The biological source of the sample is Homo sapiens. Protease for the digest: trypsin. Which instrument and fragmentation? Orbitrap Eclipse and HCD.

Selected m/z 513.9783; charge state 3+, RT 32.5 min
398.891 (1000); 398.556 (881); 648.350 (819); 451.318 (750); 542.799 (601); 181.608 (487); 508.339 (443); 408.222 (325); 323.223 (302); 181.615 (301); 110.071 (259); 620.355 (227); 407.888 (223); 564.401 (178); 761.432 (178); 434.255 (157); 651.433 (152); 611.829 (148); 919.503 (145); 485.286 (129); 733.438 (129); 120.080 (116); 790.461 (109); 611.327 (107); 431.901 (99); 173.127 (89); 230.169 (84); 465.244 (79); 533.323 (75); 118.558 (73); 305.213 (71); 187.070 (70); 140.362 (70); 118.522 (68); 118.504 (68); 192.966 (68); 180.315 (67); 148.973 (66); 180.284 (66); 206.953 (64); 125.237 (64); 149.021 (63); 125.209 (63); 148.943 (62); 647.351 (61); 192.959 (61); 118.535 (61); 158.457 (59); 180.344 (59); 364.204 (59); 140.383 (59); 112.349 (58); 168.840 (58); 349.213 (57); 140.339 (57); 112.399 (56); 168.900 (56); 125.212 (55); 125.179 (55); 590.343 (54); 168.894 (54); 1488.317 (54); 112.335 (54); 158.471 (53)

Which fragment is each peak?
451.32 -> y1 +K(tmtpro), 564.40 -> y2 +L, 651.43 -> y3 +S, 434.26 -> b1 +(tmtpro)-E, 533.32 -> b2 +V, 648.35 -> b3 +D, 761.43 -> b4 +L, 620.36 -> a3, 733.44 -> a4, 305.21 -> cleaved tag

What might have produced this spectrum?
(tmtpro)-EVDLQSLK(tmtpro)
Conf.: 99%

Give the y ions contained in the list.
y1, y2 and y3.